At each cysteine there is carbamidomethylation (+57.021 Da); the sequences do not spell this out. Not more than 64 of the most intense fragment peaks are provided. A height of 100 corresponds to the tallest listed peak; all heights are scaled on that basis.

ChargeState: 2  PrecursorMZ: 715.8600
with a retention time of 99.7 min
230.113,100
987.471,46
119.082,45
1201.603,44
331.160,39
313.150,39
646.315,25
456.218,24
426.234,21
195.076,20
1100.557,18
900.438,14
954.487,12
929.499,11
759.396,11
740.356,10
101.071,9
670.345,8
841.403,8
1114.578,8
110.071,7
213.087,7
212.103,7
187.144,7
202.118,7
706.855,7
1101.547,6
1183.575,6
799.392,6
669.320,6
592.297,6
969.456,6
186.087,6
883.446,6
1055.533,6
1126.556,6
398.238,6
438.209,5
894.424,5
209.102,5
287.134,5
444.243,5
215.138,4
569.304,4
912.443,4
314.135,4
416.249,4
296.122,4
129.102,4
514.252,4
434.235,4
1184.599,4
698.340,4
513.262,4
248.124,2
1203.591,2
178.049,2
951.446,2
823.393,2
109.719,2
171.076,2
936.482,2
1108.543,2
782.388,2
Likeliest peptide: TQTISTETIHATAG
How sure: 0.99
Mods: none
Precursor mass error: +0.4 ppm
Matched intensity: 65%
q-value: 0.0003
Fragment matches:
230.113,100 (b2)
987.471,46 (y10)
119.082,45 (unknown)
1201.603,44 (y12)
331.160,39 (b3)
313.150,39 (b3-H2O)
646.315,25 (unknown)
456.218,24 (y5)
426.234,21 (b4-H2O)
195.076,20 (unknown)
1100.557,18 (y11)
900.438,14 (y9)
954.487,12 (unknown)
929.499,11 (unknown)
759.396,11 (unknown)
740.356,10 (unknown)
101.071,9 (immonium Q)
670.345,8 (y7)
841.403,8 (unknown)
1114.578,8 (unknown)
110.071,7 (immonium H)
213.087,7 (b2-NH3)
212.103,7 (b2-H2O)
187.144,7 (int TI-CO)
202.118,7 (a2)
706.855,7 (parent-H2O^2)
1101.547,6 (unknown)
1183.575,6 (unknown)
799.392,6 (y8)
669.320,6 (unknown)
592.297,6 (b11^2)
969.456,6 (y10-H2O)
186.087,6 (unknown)
883.446,6 (unknown)
1055.533,6 (unknown)
1126.556,6 (unknown)
398.238,6 (unknown)
438.209,5 (y5-H2O)
894.424,5 (unknown)
209.102,5 (int HA)
287.134,5 (unknown)
444.243,5 (b4)
215.138,4 (int TI)
569.304,4 (y6)
912.443,4 (unknown)
314.135,4 (b3-NH3)
416.249,4 (a4)
296.122,4 (unknown)
129.102,4 (unknown)
514.252,4 (b5-NH3)
434.235,4 (unknown)
1184.599,4 (unknown)
698.340,4 (unknown)
513.262,4 (b5-H2O)
248.124,2 (y3)
1203.591,2 (unknown)
178.049,2 (unknown)
951.446,2 (unknown)
823.393,2 (unknown)
109.719,2 (unknown)
171.076,2 (unknown)
936.482,2 (unknown)
1108.543,2 (unknown)
782.388,2 (unknown)

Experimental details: Conditions of this sample: organism: Synechococcus; treatment: cyanophage infection. Peptides were generated by digestion with trypsin. The instrument was Q Exactive, and the fragmentation method was HCD.